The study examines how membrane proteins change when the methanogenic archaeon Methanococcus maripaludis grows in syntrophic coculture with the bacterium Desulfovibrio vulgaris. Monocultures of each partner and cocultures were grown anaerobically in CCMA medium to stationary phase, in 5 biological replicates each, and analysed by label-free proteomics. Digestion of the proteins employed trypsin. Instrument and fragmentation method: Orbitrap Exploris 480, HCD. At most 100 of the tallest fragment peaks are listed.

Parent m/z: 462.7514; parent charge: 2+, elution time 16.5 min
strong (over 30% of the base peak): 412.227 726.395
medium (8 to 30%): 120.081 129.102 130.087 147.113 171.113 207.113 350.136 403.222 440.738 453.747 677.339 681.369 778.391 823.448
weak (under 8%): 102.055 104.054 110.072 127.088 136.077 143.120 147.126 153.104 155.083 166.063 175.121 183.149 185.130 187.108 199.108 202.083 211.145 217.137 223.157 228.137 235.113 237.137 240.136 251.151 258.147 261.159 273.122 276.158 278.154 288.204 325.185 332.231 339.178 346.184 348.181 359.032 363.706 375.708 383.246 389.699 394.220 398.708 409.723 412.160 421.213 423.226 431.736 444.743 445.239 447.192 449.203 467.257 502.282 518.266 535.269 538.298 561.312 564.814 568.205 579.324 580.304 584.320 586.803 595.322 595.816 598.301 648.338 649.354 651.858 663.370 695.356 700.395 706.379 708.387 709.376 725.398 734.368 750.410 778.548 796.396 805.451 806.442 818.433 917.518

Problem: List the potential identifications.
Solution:
  TPFRFEK, 0.99

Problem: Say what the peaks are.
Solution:
* 102.055 = E immonium
* 120.081 = F immonium
* 129.102 = y1-H2O
* 130.087 = y1-NH3
* 147.113 = y1
* 171.113 = a2
* 199.108 = b2
* 258.147 = y2-H2O
* 276.158 = y2
* 389.699 = b6^2
* 403.222 = y6-H2O^2
* 412.227 = y6^2
* 423.226 = y3
* 453.747 = p-H2O^2
* 502.282 = b4
* 561.312 = y4-H2O
* 579.324 = y4
* 649.354 = b5
* 677.339 = internal PFRFE
* 708.387 = y5-H2O
* 726.395 = y5
* 778.391 = b6
* 823.448 = y6

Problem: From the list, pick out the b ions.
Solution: b2, b4, b5 and b6.

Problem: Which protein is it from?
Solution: Ribonuclease J (rnj, Q6M173, Methanococcus maripaludis), residues 338 to 344.